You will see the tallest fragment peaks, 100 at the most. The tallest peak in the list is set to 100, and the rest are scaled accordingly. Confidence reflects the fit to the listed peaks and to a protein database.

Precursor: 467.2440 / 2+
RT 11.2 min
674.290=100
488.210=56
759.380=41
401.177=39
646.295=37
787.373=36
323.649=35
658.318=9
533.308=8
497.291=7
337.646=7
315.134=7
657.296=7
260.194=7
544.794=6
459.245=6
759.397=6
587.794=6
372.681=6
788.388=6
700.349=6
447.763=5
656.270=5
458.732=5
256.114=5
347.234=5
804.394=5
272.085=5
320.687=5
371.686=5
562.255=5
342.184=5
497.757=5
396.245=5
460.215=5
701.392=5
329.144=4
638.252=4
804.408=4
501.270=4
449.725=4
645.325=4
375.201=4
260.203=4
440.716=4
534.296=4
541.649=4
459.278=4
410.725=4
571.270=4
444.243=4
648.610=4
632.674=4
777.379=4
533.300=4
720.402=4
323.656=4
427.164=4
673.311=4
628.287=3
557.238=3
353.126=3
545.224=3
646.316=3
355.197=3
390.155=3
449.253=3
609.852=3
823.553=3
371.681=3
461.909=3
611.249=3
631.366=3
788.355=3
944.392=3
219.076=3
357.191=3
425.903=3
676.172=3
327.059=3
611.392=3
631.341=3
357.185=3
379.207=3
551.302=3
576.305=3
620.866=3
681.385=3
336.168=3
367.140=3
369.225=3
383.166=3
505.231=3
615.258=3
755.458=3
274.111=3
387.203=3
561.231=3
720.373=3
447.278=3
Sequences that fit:
- REDSWLK (60%)
Fragment matches: y2 (260.194), b5(2+) (337.646), b3-18 (383.166), int SWL (387.203), b3 (401.177), parent-17(2+) (458.732), a4 (460.215), b4 (488.210), y4 (533.308), a5 (646.295), b5 (674.290), a6 (759.380), y6 (777.379), b6 (787.373)

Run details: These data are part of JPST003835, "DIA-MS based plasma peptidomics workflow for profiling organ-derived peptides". Sample species: Mus musculus. Recorded for this sample: material: kidney; extract: endogenous peptide extract. There was no protease digestion in this experiment. MS/MS acquired on timsTOF HT.